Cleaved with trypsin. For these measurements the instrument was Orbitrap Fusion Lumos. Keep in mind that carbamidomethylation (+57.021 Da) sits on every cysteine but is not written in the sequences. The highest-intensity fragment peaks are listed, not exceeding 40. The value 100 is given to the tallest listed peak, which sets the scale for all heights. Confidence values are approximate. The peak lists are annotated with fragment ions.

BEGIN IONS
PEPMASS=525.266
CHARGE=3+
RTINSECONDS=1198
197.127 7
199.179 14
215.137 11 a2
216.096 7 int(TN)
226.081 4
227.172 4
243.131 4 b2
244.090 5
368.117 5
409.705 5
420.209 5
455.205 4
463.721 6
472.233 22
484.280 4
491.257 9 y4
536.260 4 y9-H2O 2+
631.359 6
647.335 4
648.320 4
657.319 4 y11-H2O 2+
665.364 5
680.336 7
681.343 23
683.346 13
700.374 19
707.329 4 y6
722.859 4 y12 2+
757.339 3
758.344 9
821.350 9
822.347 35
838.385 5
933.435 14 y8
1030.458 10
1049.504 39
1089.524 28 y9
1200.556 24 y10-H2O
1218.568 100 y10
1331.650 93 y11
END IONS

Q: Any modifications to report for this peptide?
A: The answer is no.

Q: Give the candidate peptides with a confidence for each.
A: ELIERPESETNTR 98%